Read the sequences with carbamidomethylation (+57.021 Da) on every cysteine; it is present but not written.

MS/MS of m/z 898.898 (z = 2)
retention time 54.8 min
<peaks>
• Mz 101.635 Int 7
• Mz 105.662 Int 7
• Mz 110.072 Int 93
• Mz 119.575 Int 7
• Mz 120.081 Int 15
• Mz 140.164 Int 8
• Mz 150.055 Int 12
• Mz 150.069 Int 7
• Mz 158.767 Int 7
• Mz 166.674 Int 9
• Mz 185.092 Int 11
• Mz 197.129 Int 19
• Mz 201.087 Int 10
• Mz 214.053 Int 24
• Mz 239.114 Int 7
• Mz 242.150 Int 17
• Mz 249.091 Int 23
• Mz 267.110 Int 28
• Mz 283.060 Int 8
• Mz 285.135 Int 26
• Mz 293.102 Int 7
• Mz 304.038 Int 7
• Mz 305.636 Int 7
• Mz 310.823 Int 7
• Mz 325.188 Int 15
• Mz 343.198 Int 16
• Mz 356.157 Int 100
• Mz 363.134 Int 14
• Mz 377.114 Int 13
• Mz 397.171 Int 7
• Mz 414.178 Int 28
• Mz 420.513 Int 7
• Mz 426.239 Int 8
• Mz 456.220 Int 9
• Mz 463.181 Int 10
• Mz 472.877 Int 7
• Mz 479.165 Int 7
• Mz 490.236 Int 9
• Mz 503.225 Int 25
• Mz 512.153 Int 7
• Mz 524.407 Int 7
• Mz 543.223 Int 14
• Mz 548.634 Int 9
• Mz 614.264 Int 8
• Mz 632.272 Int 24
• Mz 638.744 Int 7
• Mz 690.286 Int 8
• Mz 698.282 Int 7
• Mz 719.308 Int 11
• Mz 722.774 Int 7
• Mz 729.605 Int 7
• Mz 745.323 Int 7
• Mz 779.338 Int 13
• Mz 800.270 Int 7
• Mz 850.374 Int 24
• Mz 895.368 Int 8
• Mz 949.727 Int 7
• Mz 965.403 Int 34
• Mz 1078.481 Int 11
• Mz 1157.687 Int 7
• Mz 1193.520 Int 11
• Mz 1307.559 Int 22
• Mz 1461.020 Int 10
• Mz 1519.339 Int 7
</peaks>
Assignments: 356.16: y3, 503.23: y4, 632.27: y5, 779.34: y6, 850.37: y7, 965.40: y8, 1078.48: y9, 1193.52: y10, 1307.56: y11, 242.15: b3, 343.20: b4, 490.24: b5, 719.31: b7, 201.09: y2-18, 614.26: y5-18, 325.19: b4-18, 426.24: b5-64, 239.11: internal-HE-28, 249.09: internal-TM[Oxidation], 267.11: internal-HE, 285.14: internal-FH, 363.13: internal-TM[Oxidation]N, 377.11: internal-M[Oxidation]ND, 414.18: internal-EFH, 463.18: internal-DAFE, 543.22: internal-EFHE, 110.07: immonium H, 120.08: immonium F
Top hit: AGLTM[Oxidation]NDIDAFEFHEA (99%)
Molecular formula: C78H113N19O28S; Bond coverage: 11 of 15; From protein: Trifunctional enzyme subunit beta, mitochondrial (HADHB, P55084); Order not shown by the fragments: A1-L3, H14-A16

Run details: Sample from Homo sapiens. Conditions of this sample: clinical group: histologically normal; time: adult; material: esophagus; extract: basic reversed-phase peptide fractionation; method: basic reversed-phase fractionation, LTQ Orbitrap Velos; fraction: 04. Method used for fragmentation: HCD.